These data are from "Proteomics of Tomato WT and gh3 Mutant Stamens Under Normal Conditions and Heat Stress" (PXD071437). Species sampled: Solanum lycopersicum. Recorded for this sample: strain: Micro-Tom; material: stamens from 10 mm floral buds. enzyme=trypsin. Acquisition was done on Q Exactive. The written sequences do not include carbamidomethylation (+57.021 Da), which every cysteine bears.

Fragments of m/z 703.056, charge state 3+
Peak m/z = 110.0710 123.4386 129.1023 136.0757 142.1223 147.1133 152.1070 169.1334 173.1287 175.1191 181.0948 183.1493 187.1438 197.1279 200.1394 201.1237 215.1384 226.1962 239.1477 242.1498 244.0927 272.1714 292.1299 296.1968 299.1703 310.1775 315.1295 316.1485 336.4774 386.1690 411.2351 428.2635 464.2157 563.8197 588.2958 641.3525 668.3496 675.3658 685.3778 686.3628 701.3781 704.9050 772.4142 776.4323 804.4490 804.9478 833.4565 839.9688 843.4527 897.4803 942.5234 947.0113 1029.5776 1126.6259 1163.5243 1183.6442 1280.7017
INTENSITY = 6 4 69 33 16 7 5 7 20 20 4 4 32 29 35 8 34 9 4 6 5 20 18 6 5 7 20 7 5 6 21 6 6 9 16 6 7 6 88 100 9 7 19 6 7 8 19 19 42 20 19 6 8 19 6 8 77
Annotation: y1 (147.1133) | y2 (310.1775) | y7 (776.4323) | y8 (833.4565) | y10 (1029.5776) | y11 (1126.6259) | y11++ (563.8197) | y12 (1183.6442) | y13 (1280.7017) | y14++ (704.9050) | y17++ (804.4490) | y18++ (839.9688) | y19++ (897.4803) | y20++ (947.0113) | b2 (215.1384) | y1-H2O (129.1023) | b2-H2O (197.1279) | b3-H2O (296.1968) | a2 (187.1438) | internal-ALG (242.1498) | internal-DAG (244.0927) | internal-LGQ (299.1703) | internal-DAGA (315.1295) | internal-TVD (316.1485) | imm Y (136.0757) | y17++ M+1 (804.9478)
Potential peptides:
1) LTVDAGAAKPGPPVGPALGQYK (prob. 0.99)
Modifications: none; Formula: C96H155N25O28; Share of listed intensity explained: 47%; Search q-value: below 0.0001; Observed mass: 2106.146 Da; Order taken from the database: L1-T2, G6-A8, P13-V14, P16-Q20